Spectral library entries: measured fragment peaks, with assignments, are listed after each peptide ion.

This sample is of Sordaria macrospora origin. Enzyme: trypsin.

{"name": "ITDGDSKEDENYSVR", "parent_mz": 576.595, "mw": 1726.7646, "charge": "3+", "mz": [120.081,129.102,130.087,136.076,142.123,147.113,175.119,187.144,195.076,215.139,217.081,230.114,233.165,234.144,237.151,301.842,361.222,431.262,462.226,524.280,544.787,570.268,613.783,638.323,699.808,721.394,757.326,758.442,767.366,786.377,798.840,807.851,882.396,892.482,922.446,923.438,993.412,1011.438,1139.515,1226.567], "intensity": [9,74,11,9,29,15,18,54,8,22,11,6,12,13,14,6,15,28,9,15,6,9,20,22,30,8,38,6,31,6,7,50,53,15,9,15,6,100,14,7], "ion": ["","","","imm. Y","","","y_1","a_2","","b_2","TD internal","","","","","","y_3","","","y_4","","y_9^2+","y_10^2+","y_5","y_12^2+","","y_13^2+","","y_6","","y_14-H2O^2+","y_14^2+","y_7","","","","y_8-H2O","y_8","y_9","y_10"]}
Est. probability: 99%

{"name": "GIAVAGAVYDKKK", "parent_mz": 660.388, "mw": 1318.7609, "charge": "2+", "mz": [91.267,110.071,126.414,126.433,126.457,129.103,143.118,147.113,171.113,175.119,198.498,200.104,209.103,242.150,244.128,271.177,275.208,296.195,299.173,313.186,313.224,337.160,341.218,384.260,389.184,403.303,407.192,490.281,518.330,575.331,651.816,681.390,780.453,833.453,851.473,908.521,979.559,1078.620,1149.671,1283.002], "intensity": [4,14,4,5,4,29,57,16,48,4,7,4,7,91,6,4,4,6,8,14,17,6,19,6,4,17,6,9,5,12,6,15,14,7,6,66,100,20,13,5], "ion": ["","","","","","y_1-H2O","a_2","y_1","b_2","","","AGA internal","","b_3","DK internal","","y_2","","AVAG internal","","a_4","","b_4","","","y_3","YDK internal","y_9^2+","y_4","y_11^2+","","y_5","y_6","","","y_8","y_9","y_10","y_11",""]}
Est. probability: 99%